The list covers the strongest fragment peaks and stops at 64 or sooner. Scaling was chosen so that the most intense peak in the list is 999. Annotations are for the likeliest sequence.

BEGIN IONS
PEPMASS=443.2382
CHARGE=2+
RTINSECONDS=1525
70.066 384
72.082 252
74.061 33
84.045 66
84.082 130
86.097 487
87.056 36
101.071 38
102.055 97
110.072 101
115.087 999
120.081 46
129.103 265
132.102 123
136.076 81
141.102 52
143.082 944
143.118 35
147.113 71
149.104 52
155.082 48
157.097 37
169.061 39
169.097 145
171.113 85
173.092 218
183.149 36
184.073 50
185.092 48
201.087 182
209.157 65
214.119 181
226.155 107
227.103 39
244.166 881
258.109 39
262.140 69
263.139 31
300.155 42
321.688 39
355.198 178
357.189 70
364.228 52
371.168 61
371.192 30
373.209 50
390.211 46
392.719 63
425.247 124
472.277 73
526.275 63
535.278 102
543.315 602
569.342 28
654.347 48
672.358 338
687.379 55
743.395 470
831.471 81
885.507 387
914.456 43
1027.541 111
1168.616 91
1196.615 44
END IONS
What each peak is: 147.113: y1 +K, 244.166: y2 +P, 373.209: y3 +E, 543.315: y5 +GL, 672.358: y6 +E, 743.395: y7 +A, 143.082: b2 +AA, 214.119: b3 +A, 129.103: y1-H2O, 226.155: y2-H2O, 355.198: y3-H2O, 654.347: y6-H2O, 115.087: a2, 143.118: internal-GL-CO, 171.113: internal-GL, 173.092: internal-AE-CO, 201.087: internal-AE, 227.103: internal-EP, 258.109: internal-AEG, 300.155: internal-EGL, 371.192: internal-AEGL, 70.066: Imm-P, 84.045: Imm-E-H2O, 84.082: Imm-K-NH3, 86.097: Imm-L/I, 102.055: Imm-E
Putative peptide: AAAEGLEPK, near certain
Monoisotopic mass: 884.4603 Da; Mass error: +1.7 ppm; Matched intensity: 71%; Cleavages seen: 6 of 8; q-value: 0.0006; Precursor neutral mass: 884.462 Da; Residues whose order the peaks leave open: G5-L6

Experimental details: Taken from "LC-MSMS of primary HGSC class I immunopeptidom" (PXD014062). This one is from Homo sapiens. Tumor homogenized in CHAPS lysis buffer; MHC class I peptides immunoprecipitated with W6/32 antibody beads, dried; nano-LC C18 56-min gradient on Q Exactive HF, data-dependent top-20 MS/MS. The spectra come from peptides that were not subjected to protease digestion. Spectra were acquired on Q Exactive HF.